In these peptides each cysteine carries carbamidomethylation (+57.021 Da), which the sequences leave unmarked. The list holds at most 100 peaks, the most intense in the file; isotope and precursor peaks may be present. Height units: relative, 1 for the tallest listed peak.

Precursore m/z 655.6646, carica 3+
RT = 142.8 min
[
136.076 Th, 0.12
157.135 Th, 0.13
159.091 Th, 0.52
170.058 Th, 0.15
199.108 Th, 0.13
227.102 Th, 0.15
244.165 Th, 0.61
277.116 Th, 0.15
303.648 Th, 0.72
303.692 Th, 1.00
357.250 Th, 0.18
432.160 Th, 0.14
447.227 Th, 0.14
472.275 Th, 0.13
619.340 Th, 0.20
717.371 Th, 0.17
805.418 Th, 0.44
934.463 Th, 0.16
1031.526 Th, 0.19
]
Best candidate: WGFELLTSPEWFDLPK, 0.90
Modifications: none
Elemental formula: C97H133N19O25
Theoretical neutral mass: 1963.9720 Da
Mass error: -0.0 ppm
Share of listed intensity explained: 53%
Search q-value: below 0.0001
From protein: Alanine--tRNA ligase (alaS, Q8CWY0)
Residues: 107-122
Taxon: Streptococcus mutans
Precursor neutral mass: 1963.972 Da
Order not fixed by the main ion series: W1-S8, P15-K16
Identified fragments:
y2: 244.165
imm. W: 159.091
y6: 805.418
y5: 619.340
b9: 1031.526
y3: 357.250
b8: 934.463
internal FE: 277.116
internal PE: 227.102
y4: 472.275
internal PE-28: 199.108

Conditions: Sample: Streptococcus mutans serotype C. Recorded for this sample: material: cytoplasmic membrane; medium: Terleckyj defined medium; genotype: wild type. Protease used: trypsin. Note that the instrument was Q Exactive HF.